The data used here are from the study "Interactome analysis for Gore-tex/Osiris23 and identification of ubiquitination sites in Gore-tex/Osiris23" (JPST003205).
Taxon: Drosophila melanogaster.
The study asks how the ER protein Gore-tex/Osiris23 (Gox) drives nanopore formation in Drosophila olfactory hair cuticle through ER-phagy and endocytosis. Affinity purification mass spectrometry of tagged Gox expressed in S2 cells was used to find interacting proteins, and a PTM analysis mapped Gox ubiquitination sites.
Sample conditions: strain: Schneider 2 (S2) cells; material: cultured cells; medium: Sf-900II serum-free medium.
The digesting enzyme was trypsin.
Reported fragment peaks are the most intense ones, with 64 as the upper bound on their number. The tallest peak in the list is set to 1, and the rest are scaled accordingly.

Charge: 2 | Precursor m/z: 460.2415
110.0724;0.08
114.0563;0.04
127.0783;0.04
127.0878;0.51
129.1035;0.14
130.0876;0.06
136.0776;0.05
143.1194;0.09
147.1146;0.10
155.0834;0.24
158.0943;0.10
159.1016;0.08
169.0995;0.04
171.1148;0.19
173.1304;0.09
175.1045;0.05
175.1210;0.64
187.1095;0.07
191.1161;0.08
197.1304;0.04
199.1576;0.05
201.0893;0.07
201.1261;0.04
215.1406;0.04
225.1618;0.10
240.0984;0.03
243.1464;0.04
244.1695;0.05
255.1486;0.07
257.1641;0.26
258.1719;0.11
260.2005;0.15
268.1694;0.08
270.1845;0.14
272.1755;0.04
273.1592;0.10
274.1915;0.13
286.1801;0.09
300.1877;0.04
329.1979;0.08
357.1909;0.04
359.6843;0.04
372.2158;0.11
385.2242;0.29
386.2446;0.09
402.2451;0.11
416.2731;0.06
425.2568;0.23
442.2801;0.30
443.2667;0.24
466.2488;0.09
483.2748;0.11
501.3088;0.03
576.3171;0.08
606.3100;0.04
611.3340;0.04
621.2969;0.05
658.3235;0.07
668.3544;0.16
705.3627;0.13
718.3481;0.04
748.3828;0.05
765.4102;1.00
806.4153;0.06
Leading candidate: GPPGGAPGGPR
Assignment confidence: 99%
Calculated mass: 918.4672 Da | Precursor error: +1.4 ppm | Protein match: Y-box protein (yps, O46173) | Organism: Drosophila melanogaster | Precursor neutral mass: 918.468 Da | Stretches of unproven order: G1-P2, G5-A6, P7-G8
Interpreted peaks: 765.4102 is y9 | 175.1210 is y1 | 127.0878 is a2 | 155.0834 is b2 | 668.3544 is y8 | 483.2748 is y5 | 158.0943 is y1-NH3 | 466.2488 is y5-NH3 | 329.1979 is y3 | 255.1486 is y2-NH3 | 748.3828 is y9-NH3 | 611.3340 is y7 | 272.1755 is y2